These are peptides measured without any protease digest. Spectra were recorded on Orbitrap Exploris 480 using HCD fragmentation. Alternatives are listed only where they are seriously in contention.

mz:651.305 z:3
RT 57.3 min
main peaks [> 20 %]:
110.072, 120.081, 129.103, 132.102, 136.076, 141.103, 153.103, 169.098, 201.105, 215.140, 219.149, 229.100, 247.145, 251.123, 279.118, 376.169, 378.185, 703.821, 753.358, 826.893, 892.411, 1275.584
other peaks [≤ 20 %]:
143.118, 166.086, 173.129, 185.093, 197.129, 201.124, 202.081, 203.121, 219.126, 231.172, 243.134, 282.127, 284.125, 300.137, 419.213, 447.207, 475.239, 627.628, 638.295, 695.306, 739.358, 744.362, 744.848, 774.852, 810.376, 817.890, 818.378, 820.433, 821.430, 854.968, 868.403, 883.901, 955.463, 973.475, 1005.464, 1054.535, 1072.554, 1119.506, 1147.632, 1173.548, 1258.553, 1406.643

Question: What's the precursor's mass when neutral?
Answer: 1950.893 Da [(m/z − 1.00728) × 3].

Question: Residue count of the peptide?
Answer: 17 residues.

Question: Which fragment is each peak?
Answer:
132.102  y1
739.358  y6
868.403  y7
1005.464  y8
1119.506  y9
1275.584  y11
638.295  y11^2
1406.643  y12
703.821  y12^2
753.358  y13^2
826.893  y14^2
892.411  y15^2
627.628  y16^3
169.098  b2
300.137  b3
447.207  b4
810.376  b14^2
201.124  y2-H2O
1258.553  y11-NH3
695.306  y12-NH3^2
744.362  y13-H2O^2
744.848  y13-NH3^2
817.890  y14-H2O^2
818.378  y14-NH3^2
883.901  y15-NH3^2
282.127  b3-H2O
141.103  a2
419.213  a4
201.105  internal PM-CO
202.081  internal NS
219.149  internal FV-CO
229.100  internal PM
247.145  internal FV
251.123  internal MF-CO
279.118  internal MF
376.169  internal PMF
378.185  internal MFV
475.239  internal PMFV
110.072  Imm-H
120.081  Imm-F
136.076  Imm-Y

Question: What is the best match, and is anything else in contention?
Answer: APMFVMGVNHEKYDNSL (0.99)